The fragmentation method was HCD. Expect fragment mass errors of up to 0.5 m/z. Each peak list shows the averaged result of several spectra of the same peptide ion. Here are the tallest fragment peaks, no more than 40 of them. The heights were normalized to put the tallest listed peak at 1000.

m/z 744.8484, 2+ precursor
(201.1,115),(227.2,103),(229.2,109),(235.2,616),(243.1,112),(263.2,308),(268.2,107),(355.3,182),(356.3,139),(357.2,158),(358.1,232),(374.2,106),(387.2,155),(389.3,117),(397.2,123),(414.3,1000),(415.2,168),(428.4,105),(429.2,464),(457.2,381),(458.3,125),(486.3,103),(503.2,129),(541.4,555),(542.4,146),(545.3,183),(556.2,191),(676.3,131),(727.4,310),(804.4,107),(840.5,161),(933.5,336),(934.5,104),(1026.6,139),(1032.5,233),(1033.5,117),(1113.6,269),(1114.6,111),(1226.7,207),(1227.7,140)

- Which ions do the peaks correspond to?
  243.1 is b2+, 358.1 is b3+, 397.2 is y4-NH3+, 414.3 is y4+, 415.2 is y4+ M+1, 429.2 is a4+, 457.2 is b4+, 458.3 is b4+ M+1, 545.3 is y5+, 556.2 is b5+, 676.3 is y6+, 804.4 is y7+, 933.5 is y8+, 934.5 is y8+ M+1, 1032.5 is y9+, 1033.5 is y9+ M+1, 1113.6 is y10-H2O+, 1114.6 is y10-H2O+ M+1

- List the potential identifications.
  Q[-17.0265]MDVVEQMMPGLK
Estimated confidence: confident, 99%
Other possibilities: none

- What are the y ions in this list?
  y4, y5, y6, y7, y8 and y9.